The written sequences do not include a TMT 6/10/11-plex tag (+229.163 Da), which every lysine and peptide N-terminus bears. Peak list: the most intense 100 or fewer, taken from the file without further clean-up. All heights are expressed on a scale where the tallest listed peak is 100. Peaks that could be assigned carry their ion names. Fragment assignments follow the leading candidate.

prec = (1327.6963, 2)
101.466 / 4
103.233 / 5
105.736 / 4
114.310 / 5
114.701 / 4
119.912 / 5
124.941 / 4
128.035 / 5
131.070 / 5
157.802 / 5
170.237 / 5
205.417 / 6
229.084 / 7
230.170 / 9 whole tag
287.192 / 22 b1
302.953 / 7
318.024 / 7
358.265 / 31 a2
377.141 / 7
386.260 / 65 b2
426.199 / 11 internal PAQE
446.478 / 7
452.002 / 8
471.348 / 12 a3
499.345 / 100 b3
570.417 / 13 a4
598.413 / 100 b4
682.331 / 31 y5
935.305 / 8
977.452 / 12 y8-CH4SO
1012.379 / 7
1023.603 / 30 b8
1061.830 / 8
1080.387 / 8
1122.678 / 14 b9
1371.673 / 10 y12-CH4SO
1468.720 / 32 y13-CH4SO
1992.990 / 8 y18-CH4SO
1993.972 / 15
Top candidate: GVIVPAQEVPPPTVPM(ox)DYSWAR (strong, 90%)
PTMs: oxidation on M16
Theoretical neutral mass: 2653.3777 Da
Matched intensity: 78%
Bonds covered: 7 of 21
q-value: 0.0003
Protein match: ATP-citrate synthase (ACLY, A0A8C0S4C7)
Residues: 841-862

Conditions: Sampled organism(s): Canis lupus familiaris. APEX2 biotin-phenol labelling, SP3 digestion with trypsin, TMT10plex labelling, high-pH fractionation into 6 fractions, nanoLC on Orbitrap Fusion Lumos, data-dependent acquisition. The sample was digested using trypsin. Acquired on Orbitrap Fusion Lumos.